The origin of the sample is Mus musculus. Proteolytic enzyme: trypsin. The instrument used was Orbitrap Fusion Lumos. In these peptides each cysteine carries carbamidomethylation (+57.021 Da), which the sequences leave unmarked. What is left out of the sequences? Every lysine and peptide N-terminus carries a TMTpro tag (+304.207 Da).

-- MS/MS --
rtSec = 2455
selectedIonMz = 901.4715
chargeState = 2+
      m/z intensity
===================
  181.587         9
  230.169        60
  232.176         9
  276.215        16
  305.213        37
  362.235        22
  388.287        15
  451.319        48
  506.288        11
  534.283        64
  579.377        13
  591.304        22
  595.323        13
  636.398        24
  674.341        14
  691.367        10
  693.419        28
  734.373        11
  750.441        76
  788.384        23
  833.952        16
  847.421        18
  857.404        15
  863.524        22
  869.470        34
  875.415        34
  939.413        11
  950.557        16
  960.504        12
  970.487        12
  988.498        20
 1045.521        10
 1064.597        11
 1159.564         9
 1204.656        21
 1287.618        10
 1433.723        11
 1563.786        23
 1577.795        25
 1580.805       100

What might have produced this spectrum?
GGDGM(ox)NSIGGGQK 99%

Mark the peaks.
305.213 -> tag ion, 362.235 -> b(1), 451.319 -> y(1), 506.288 -> a(3), 534.283 -> b(3), 579.377 -> y(2), 591.304 -> b(4), 636.398 -> y(3), 674.341 -> b(5)-CH4SO, 693.419 -> y(4), 750.441 -> y(5), 788.384 -> b(6)-CH4SO, 863.524 -> y(6), 869.470 -> parent-CH4SO++, 875.415 -> b(7)-CH4SO, 939.413 -> b(7), 950.557 -> y(7), 988.498 -> b(8)-CH4SO, 1045.521 -> b(9)-CH4SO, 1064.597 -> y(8), 1159.564 -> b(11)-CH4SO, 1204.656 -> y(10)-CH4SO, 1287.618 -> b(12)-CH4SO

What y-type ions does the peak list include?
y1, y2, y3, y4, y5, y6, y7 and y8.

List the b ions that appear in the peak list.
b1, b3, b4 and b7.

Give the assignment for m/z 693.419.
m/z 693.419: y(4), the last 4 residues (GGQK), charge 1+.

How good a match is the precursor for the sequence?
The deviation from the calculated m/z of 901.4715 is -0.1 ppm.